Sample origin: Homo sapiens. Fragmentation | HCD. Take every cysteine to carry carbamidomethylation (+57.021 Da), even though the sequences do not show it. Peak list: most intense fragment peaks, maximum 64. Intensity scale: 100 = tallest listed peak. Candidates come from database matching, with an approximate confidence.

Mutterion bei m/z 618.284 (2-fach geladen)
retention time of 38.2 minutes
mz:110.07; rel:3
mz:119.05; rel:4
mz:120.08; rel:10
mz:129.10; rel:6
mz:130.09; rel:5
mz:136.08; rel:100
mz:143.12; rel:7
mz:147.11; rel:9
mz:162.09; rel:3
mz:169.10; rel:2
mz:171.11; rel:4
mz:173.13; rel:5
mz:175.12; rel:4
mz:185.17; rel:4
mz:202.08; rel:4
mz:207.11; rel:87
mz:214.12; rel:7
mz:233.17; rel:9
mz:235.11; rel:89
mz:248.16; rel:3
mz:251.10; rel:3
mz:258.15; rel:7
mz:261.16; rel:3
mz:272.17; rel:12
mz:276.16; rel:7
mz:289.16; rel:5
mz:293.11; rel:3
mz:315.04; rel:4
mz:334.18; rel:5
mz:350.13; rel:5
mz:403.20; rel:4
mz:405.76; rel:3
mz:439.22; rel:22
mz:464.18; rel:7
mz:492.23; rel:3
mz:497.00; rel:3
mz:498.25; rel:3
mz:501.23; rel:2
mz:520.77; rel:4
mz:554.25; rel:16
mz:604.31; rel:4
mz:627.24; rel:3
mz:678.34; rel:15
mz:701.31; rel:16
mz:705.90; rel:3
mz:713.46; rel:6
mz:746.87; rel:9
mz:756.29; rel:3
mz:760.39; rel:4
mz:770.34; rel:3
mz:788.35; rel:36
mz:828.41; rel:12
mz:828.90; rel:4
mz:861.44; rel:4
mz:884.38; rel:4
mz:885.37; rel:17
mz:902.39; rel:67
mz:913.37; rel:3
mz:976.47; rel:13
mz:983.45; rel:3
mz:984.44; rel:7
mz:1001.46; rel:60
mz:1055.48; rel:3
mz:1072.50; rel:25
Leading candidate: YAVNSFDYEK
Confidence: high
Competing matches: none
Modified residues: none; Molecular formula: C57H78N12O19; Monoisotopic mass: 1234.5506 Da; Species: Homo sapiens
Peak annotations:
mz:110.07; rel:3; assignment:n/a
mz:119.05; rel:4; assignment:n/a
mz:120.08; rel:10; assignment:immonium F
mz:129.10; rel:6; assignment:y1-H2O
mz:130.09; rel:5; assignment:y1-NH3
mz:136.08; rel:100; assignment:immonium Y
mz:143.12; rel:7; assignment:internal AV-CO
mz:147.11; rel:9; assignment:y1
mz:162.09; rel:3; assignment:n/a
mz:169.10; rel:2; assignment:n/a
mz:171.11; rel:4; assignment:internal AV
mz:173.13; rel:5; assignment:n/a
mz:175.12; rel:4; assignment:n/a
mz:185.17; rel:4; assignment:n/a
mz:202.08; rel:4; assignment:internal NS
mz:207.11; rel:87; assignment:a2
mz:214.12; rel:7; assignment:internal VN
mz:233.17; rel:9; assignment:n/a
mz:235.11; rel:89; assignment:b2
mz:248.16; rel:3; assignment:n/a
mz:251.10; rel:3; assignment:n/a
mz:258.15; rel:7; assignment:y2-H2O
mz:261.16; rel:3; assignment:n/a
mz:272.17; rel:12; assignment:n/a
mz:276.16; rel:7; assignment:y2
mz:289.16; rel:5; assignment:n/a
mz:293.11; rel:3; assignment:internal YE
mz:315.04; rel:4; assignment:n/a
mz:334.18; rel:5; assignment:b3
mz:350.13; rel:5; assignment:internal SFD
mz:403.20; rel:4; assignment:n/a
mz:405.76; rel:3; assignment:n/a
mz:439.22; rel:22; assignment:y3
mz:464.18; rel:7; assignment:internal NSFD
mz:492.23; rel:3; assignment:n/a
mz:497.00; rel:3; assignment:n/a
mz:498.25; rel:3; assignment:n/a
mz:501.23; rel:2; assignment:y8++
mz:520.77; rel:4; assignment:n/a
mz:554.25; rel:16; assignment:y4
mz:604.31; rel:4; assignment:n/a
mz:627.24; rel:3; assignment:n/a
mz:678.34; rel:15; assignment:n/a
mz:701.31; rel:16; assignment:y5
mz:705.90; rel:3; assignment:n/a
mz:713.46; rel:6; assignment:n/a
mz:746.87; rel:9; assignment:n/a
mz:756.29; rel:3; assignment:n/a
mz:760.39; rel:4; assignment:n/a
mz:770.34; rel:3; assignment:y6-H2O
mz:788.35; rel:36; assignment:y6
mz:828.41; rel:12; assignment:n/a
mz:828.90; rel:4; assignment:n/a
mz:861.44; rel:4; assignment:n/a
mz:884.38; rel:4; assignment:y7-H2O
mz:885.37; rel:17; assignment:y7-NH3
mz:902.39; rel:67; assignment:y7
mz:913.37; rel:3; assignment:n/a
mz:976.47; rel:13; assignment:n/a
mz:983.45; rel:3; assignment:y8-H2O
mz:984.44; rel:7; assignment:y8-NH3
mz:1001.46; rel:60; assignment:y8
mz:1055.48; rel:3; assignment:y9-NH3
mz:1072.50; rel:25; assignment:y9